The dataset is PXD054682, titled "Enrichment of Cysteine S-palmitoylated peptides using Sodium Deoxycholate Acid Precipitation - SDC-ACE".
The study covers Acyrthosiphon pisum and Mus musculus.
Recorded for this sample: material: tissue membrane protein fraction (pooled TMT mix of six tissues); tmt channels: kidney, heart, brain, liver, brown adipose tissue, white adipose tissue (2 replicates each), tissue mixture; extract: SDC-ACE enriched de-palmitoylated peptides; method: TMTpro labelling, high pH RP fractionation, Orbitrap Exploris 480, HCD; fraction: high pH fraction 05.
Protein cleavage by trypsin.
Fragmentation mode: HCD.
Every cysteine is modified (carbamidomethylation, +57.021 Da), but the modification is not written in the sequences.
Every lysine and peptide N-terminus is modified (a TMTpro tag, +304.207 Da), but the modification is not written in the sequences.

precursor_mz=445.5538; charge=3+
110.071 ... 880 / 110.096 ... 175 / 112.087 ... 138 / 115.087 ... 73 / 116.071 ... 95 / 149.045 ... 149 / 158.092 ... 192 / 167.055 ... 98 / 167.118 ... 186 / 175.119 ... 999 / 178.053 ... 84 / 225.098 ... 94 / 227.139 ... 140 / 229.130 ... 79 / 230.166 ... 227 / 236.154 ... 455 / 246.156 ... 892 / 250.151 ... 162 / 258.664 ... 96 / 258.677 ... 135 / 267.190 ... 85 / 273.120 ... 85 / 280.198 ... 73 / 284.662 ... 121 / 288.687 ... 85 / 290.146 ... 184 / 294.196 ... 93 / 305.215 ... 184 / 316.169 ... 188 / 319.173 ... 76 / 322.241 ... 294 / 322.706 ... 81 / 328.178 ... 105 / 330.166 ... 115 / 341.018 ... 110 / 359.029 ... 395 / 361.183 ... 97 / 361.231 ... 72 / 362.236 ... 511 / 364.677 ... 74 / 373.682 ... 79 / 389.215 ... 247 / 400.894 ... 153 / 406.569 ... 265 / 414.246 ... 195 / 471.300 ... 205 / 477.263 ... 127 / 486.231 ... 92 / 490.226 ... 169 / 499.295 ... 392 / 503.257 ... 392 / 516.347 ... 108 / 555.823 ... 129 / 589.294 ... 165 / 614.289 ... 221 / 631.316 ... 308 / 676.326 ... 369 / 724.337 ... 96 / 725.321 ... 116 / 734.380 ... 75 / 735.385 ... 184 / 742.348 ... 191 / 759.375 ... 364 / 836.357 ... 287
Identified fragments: [(175.119, "y1 +R"), (246.156, "y2 +A"), (361.183, "y3 +D"), (490.226, "y4 +E"), (589.294, "y5 +V"), (676.326, "y6 +S"), (836.357, "y7 +C"), (362.236, "b1 +G"), (499.295, "b2 +H"), (250.151, "b2^2"), (330.166, "b3^2 +C"), (373.682, "b4^2 +S"), (158.092, "y1-17"), (229.130, "y2-17"), (364.677, "b4-18^2"), (471.300, "a2"), (110.071, "imm. H"), (112.087, "imm. R-17"), (305.215, "cleaved tag")]
Ranking:
1. GHCSVEDAR (99%)
PTMs: only the fixed ones
Chemical formula: C47[13C]7H88N16[15N]2O19S
Calculated monoisotopic mass: 1333.6369 Da
Matched intensity: 45%
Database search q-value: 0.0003
Measured neutral mass: 1333.640 Da